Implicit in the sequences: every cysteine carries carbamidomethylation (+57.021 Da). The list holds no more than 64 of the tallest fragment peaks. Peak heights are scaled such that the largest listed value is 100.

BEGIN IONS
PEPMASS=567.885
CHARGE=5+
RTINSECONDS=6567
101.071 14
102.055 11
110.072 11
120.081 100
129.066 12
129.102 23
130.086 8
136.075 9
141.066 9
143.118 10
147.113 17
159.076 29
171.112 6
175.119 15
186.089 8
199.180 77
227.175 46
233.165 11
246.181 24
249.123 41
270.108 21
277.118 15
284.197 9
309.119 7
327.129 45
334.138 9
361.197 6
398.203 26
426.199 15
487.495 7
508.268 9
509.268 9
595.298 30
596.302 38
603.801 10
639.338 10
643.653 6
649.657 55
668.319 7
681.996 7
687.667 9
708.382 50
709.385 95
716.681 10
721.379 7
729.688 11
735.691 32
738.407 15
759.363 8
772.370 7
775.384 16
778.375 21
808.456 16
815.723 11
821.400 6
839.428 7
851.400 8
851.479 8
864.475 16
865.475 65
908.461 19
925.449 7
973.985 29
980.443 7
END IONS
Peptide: LLFEGAGSNPGDKTLEDRFFEHEVK
Conf.: 99%
Other candidates: none
Modifications: none
Elemental formula: C127H191N33O41
Theoretical neutral mass: 2834.3875 Da
Share of listed intensity explained: 45%
Backbone bonds with an ion: 14 of 24
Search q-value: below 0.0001
Protein match: V-type proton ATPase subunit d 1 (Atp6v0d1, P51863)
Protein positions: 276-300
Interpreted peaks: 120.081: imm F, 199.180: a2, 649.657: y16³⁺, 227.175: b2, 735.691: y19³⁺, 973.985: y16²⁺, 398.203: internal PGDK, 246.181: y2, 129.102: y1-H2O, 270.108: internal PGD, 778.375: y21³⁺, 147.113: y1, 775.384: b8, 110.072: imm H, 102.055: imm E, 716.681: y18³⁺, 603.801: y9²⁺, 687.667: y17³⁺, 334.138: internal FEG, 130.086: y1-NH3, 759.363: y20³⁺, 668.319: y10²⁺, 925.449: y15²⁺, 839.428: y13²⁺, 821.400: y22³⁺

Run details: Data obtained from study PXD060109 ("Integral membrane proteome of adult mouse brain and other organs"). Organism of origin: Mus musculus. Experimental condition: genotype: wild type; material: kidney; extract: integral membrane fraction (carbonate-extracted); time: adult. The peptides come from proteins digested with trypsin.